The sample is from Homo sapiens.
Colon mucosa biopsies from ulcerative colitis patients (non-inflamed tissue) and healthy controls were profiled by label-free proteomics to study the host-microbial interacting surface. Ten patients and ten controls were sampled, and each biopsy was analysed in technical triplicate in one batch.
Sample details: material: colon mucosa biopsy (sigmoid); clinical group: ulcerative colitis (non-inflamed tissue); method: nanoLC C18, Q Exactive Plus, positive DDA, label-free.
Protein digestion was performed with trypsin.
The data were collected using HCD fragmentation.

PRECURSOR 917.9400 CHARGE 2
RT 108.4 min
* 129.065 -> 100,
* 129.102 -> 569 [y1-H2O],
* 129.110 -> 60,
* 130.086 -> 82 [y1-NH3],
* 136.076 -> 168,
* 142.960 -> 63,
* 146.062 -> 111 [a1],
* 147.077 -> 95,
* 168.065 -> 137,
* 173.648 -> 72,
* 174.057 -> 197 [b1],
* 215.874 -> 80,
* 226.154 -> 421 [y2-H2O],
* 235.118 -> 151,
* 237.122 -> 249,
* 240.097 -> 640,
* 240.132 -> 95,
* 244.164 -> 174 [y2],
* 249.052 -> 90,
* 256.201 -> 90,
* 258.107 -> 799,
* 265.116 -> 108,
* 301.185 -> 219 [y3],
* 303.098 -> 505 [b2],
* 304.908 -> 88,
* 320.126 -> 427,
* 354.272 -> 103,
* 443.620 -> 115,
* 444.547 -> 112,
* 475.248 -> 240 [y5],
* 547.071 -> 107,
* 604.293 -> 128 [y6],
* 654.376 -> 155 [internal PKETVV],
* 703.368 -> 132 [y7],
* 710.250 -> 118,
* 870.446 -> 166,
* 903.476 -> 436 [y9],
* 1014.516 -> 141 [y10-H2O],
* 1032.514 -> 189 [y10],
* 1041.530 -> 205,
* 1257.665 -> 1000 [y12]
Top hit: [+42.0106]-MEQFPKETVVESSGPK - 0.90
PTMs: acetylation on the N-terminus; Formula: C80H127N19O28S; Error: -8.9 ppm; Matched intensity: 51%; Backbone bonds with an ion: 10 of 15; Species: Homo sapiens